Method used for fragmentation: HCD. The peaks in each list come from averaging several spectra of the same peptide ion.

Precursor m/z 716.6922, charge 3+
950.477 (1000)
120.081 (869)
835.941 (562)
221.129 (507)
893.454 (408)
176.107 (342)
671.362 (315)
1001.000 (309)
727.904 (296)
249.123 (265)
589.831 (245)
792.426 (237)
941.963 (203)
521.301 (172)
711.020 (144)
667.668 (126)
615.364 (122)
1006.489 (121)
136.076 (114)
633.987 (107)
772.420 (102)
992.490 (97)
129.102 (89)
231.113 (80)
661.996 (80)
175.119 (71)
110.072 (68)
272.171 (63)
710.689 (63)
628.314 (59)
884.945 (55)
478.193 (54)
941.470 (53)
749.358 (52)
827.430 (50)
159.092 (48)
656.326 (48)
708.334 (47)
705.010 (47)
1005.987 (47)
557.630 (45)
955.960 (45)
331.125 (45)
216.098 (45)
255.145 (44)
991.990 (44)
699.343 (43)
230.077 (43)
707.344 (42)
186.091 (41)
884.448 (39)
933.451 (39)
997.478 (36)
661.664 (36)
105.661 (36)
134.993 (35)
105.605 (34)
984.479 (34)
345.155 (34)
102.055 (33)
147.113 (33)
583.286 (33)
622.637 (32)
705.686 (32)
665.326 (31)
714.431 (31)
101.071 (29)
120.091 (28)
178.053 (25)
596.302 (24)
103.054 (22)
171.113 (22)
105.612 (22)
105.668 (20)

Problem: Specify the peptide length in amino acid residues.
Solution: Peptide length = 18 residues.

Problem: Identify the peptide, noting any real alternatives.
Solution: FTNDSELYHGNRVPFVPR (0.99)

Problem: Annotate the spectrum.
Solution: 102.06 is imm E; 110.07 is imm H; 120.08 is imm F; 136.08 is imm Y; 175.12 is y1; 216.10 is int. TN; 221.13 is a2; 230.08 is int. ND; 231.11 is b2-H2O; 249.12 is b2; 255.15 is y2-NH3; 272.17 is y2; 331.13 is int. TND; 345.16 is b3-H2O; 478.19 is b4; 521.30 is y9^2; 589.83 is y10^2; 615.36 is y5; 633.99 is y16^3; 667.67 is y17^3; 671.36 is y11^2; 710.69 is precursor-H2O^3; 711.02 is precursor-NH3^3; 714.43 is y6; 727.90 is y12^2; 792.43 is y13^2; 827.43 is y14-NH3^2; 835.94 is y14^2; 884.45 is y15-H2O^2; 884.95 is y15-NH3^2; 893.45 is y15^2; 941.47 is y16-H2O^2; 941.96 is y16-NH3^2; 950.48 is y16^2; 991.99 is y17-H2O^2; 992.49 is y17-NH3^2; 1001.00 is y17^2